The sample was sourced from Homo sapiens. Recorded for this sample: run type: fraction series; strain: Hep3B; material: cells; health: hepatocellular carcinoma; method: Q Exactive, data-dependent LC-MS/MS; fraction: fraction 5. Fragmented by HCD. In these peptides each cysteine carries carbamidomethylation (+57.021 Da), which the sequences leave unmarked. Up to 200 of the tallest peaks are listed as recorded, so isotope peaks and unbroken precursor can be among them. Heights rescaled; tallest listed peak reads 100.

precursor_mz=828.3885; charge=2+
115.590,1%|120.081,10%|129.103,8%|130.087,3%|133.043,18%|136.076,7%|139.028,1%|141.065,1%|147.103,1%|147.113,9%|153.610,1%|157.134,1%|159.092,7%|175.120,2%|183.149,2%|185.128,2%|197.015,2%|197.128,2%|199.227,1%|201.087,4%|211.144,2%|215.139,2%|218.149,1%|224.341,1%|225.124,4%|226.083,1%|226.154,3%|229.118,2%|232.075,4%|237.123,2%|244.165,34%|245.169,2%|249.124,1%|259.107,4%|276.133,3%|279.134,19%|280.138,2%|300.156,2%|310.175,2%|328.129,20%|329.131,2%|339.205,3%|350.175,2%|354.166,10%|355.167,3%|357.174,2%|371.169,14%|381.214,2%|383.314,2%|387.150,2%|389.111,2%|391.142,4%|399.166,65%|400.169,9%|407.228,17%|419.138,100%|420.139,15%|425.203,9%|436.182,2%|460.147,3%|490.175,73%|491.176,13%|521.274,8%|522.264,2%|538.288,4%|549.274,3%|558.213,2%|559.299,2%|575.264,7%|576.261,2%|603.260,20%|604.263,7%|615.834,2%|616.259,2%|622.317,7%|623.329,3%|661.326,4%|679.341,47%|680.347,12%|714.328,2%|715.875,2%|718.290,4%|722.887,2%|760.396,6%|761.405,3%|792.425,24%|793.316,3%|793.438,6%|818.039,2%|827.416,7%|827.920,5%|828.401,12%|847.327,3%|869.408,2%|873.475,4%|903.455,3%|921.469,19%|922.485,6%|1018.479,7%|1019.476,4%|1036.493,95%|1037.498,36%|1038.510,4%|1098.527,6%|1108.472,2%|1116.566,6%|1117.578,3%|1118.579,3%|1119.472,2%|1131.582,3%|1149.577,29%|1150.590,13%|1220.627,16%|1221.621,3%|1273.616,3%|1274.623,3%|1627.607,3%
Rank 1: QFCAIDELGTNYPK
How sure: 99%
Modified residues: only the fixed ones; Molecular formula: C73H110N18O24S; Theoretical neutral mass: 1654.7661 Da; Mass error: -2.2 ppm; Bond coverage: 12 of 13; Protein: SAP30-binding protein (SAP30BP, Q9UHR5); Protein positions: 170-183; Taxon: Homo sapiens; Neutral mass: 1654.762 Da; Order not shown by the fragments: Q1-F2
Interpreted peaks: Imm-F = 120.081 | y1-H2O = 129.103 | y1-NH3 = 130.087 | Imm-C(cam) = 133.043 | Imm-Y = 136.076 | y1 = 147.113 | internal AI-CO = 157.134 | internal AI = 185.128 | y2-H2O = 226.154 | internal ID = 229.118 | internal CA = 232.075 | y2 = 244.165 | y2 13C = 245.169 | b2-NH3 = 259.107 | b2 = 276.133 | internal AID = 300.156 | y3 = 407.228 | b3-NH3 = 419.138 | b3-NH3 13C = 420.139 | internal GTNY = 436.182 | b4-NH3 = 490.175 | b4-NH3 13C = 491.176 | y4 = 521.274 | b5-NH3 = 603.260 | b5-NH3 13C = 604.263 | y5 = 622.317 | y6-H2O = 661.326 | y6 = 679.341 | y6 13C = 680.347 | b6-NH3 = 718.290 | y7 = 792.425 | b7-NH3 = 847.327 | y8-H2O = 903.455 | y8 = 921.469 | y9-H2O = 1018.479 | y9-H2O 13C = 1019.476 | y9 = 1036.493 | y9 13C = 1037.498 | y9 13C2 = 1038.510 | y10 = 1149.577 | y10 13C = 1150.590 | y11 = 1220.627 | y11 13C = 1221.621